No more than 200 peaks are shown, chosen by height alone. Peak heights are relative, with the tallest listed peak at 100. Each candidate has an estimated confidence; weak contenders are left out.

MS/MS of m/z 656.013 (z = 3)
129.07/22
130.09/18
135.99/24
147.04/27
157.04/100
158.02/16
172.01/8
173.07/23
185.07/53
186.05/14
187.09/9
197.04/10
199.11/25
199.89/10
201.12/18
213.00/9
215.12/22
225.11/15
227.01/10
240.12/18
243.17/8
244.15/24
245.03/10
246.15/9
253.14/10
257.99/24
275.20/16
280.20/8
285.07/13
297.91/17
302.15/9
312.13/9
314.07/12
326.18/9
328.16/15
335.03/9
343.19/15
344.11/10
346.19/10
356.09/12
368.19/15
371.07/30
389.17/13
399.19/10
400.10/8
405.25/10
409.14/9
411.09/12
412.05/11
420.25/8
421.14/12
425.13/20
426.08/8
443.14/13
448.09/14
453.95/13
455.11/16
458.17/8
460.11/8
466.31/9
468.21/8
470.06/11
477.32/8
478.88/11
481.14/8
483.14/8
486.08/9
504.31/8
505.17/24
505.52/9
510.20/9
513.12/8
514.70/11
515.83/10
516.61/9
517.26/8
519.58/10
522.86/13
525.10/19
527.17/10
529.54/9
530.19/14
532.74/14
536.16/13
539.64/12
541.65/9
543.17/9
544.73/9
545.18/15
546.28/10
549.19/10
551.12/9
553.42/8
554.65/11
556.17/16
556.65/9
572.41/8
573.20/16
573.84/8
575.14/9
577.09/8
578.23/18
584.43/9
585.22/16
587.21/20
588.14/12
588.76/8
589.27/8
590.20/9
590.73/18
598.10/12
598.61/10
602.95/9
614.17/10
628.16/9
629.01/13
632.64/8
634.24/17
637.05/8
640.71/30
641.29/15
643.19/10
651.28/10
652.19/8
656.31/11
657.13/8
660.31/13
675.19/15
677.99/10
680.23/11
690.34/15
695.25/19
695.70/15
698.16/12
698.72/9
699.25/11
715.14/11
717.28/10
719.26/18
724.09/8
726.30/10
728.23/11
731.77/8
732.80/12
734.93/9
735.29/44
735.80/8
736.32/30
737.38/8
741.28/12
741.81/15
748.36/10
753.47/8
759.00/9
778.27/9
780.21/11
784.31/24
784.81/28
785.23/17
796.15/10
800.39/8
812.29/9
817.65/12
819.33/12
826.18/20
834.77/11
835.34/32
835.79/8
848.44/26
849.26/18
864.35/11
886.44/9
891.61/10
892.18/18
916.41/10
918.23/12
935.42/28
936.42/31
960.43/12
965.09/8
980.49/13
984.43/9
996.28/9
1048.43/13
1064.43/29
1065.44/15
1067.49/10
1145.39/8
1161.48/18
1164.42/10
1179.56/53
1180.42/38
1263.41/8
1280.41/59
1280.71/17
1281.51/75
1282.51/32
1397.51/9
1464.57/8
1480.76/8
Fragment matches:
147.04: y1
275.20: y2
505.17: y4
634.24: y5
735.29: y6
848.44: y7
935.42: y8
1064.43: y9
532.74: y9^2
1179.56: y10
590.20: y10^2
1280.41: y11
640.71: y11^2
1480.76: y13
784.31: y14^2
835.34: y15^2
891.61: y16^2
185.07: b2
399.19: b4
573.20: b6
717.28: y6-H2O
157.04: a2
458.17: a5
468.21: b5-H2O or y8^2
849.26: y7+i
1065.44: y9+i
1180.42: y10+i
Proposed peptide: ALLTSSITDESLTETEKK [99%]
Monoisotopic mass: 1965.0154 Da; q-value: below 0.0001; Protein's organism: Trichodesmium erythraeum; Residues whose order the peaks leave open: A1-L2, T15-E16

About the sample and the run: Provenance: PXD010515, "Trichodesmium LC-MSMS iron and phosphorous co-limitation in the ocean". Source species: Trichodesmium erythraeum IMS101. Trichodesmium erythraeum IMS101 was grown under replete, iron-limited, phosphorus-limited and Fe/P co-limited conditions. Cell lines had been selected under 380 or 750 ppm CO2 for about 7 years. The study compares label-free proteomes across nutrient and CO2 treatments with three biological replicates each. Conditions of this sample: strain: IMS101. Proteolysis: trypsin. Source instrument: Orbitrap Fusion. The fragment scans are low resolution (about ±0.5 m/z).